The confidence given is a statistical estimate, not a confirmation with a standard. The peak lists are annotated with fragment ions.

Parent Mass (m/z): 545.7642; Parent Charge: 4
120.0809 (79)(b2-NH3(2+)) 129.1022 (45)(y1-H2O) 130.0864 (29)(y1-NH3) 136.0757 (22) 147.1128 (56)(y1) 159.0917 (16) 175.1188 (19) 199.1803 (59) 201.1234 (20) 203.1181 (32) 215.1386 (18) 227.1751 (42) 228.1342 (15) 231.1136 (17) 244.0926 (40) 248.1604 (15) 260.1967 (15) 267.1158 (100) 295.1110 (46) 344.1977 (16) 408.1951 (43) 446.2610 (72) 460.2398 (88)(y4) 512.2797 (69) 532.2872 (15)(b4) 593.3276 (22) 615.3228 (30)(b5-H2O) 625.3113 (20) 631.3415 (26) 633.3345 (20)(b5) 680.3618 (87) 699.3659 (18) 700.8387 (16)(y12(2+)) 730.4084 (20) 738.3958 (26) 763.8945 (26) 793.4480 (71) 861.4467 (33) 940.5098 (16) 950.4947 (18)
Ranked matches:
#1 VREFTM[Oxidation]AEIEHFVDPSEK | 90%
Modified residues: oxidation on M6; Molecular formula: C96H146N24O32S; Precursor mass error: +1.0 ppm; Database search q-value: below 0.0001; Protein: Glycine--tRNA ligase (GARS1, P41250); Species: Homo sapiens; Observed mass: 2179.028 Da; Stretches of unproven order: V1-F4, A7-D14, P15-E17

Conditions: The biological source of the sample is Homo sapiens. Conditions of this sample: strain: SUM159; material: cancer cells; resistance: MZ1-resistant; extract: total proteome. Cleavage enzyme: trypsin. Fragmentation technique: HCD.